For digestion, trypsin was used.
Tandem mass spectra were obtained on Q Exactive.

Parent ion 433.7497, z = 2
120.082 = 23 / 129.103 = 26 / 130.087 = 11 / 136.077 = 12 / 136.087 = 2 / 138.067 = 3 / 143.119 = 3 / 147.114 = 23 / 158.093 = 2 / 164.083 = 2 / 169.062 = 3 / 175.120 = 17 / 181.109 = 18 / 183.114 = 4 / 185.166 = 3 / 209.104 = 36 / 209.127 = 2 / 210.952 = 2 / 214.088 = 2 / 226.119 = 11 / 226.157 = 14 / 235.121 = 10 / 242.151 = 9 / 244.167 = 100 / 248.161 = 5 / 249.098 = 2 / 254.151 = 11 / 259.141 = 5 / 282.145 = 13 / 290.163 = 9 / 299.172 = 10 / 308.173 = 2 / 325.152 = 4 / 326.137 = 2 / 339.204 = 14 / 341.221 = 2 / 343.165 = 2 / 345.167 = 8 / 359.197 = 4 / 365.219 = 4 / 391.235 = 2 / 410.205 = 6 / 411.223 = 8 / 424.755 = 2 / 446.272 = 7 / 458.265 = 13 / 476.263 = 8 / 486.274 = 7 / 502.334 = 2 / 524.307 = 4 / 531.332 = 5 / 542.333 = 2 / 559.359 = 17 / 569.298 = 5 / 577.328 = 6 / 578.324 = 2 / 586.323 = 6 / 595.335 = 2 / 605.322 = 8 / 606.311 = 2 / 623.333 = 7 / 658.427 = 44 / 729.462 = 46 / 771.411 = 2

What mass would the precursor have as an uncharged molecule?
Computed: 865.485 Da. Method: (m/z − 1.00728) × 2.

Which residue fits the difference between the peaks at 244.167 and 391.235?
Observed difference: 147.068. Matching residue: phenylalanine (F). Residue mass: 147.068.

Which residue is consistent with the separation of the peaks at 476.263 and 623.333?
The observed gap, 147.070, agrees with the residue mass of phenylalanine (F), 147.068.

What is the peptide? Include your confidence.
1. HPQLFPK - secure, 98%

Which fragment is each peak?
imm. F	120.082
y1-H2O	129.103
y1-NH3	130.087
y1	147.114
y2-H2O	226.157
b2	235.121
y2	244.167
internal PQL	339.204
b3-H2O	345.167
y6²⁺	365.219
y3	391.235
b4	476.263
internal PQLF	486.274
a5	595.335
b5-H2O	605.322
b5-NH3	606.311
b5	623.333

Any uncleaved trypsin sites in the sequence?
No missed sites.

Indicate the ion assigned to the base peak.
m/z: 244.167 | Ion: y2 | Description: the last 2 residues (PK), charge 1+

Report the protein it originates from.
(thale cress) hypothetical protein (At3g07670, A0A384KCR9), residues 223 to 229; the same sequence is also encoded elsewhere (other genes: 3).

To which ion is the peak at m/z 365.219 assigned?
The peak at m/z 365.219 is the ion y6²⁺, which here means the last 6 residues (PQLFPK), charge 2+.